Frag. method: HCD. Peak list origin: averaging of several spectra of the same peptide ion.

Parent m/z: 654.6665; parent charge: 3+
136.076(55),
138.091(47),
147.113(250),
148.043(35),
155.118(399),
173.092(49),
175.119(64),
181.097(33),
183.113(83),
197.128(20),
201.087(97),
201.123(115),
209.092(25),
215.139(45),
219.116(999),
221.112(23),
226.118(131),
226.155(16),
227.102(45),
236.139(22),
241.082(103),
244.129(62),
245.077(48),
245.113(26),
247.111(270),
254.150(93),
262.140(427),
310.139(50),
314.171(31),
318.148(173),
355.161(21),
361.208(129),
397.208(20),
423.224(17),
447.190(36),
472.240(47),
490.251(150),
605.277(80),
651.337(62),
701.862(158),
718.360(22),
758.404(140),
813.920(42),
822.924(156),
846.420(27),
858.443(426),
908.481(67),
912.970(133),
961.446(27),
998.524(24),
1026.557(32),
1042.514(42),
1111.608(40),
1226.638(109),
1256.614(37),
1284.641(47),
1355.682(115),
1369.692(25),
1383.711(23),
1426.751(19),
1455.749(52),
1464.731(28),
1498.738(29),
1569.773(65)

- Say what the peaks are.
  y1 +K	147.113
y2 +D	262.140
y3 +V	361.208
y4 +E	490.251
y5 +D	605.277
y6 +I	718.360
y7 +Q	846.420
y8 +D	961.446
y11(2+) +ALR	651.337
y12(2+) +T	701.862
y13(2+) +L	758.404
y14(2+) +E	822.924
y15(2+) +A	858.443
b2 +M[Oxidation]V	247.111
b3 +A	318.148
b4 +E	447.190
y2-H2O	244.129
y2-NH3	245.113
y4-H2O	472.240
y11-NH3	1284.641
y14-H2O(2+)	813.920
b2-CH4SO	183.113
b3-CH4SO	254.150
a2	219.116
internal-TA	173.092
internal-LT-H2O	197.128
internal-AE	201.087
internal-LT	215.139
internal-DE	245.077
internal-AEL	314.171

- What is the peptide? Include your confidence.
  M[Oxidation]VAELTALRDQIDEVDK (prob. 0.99)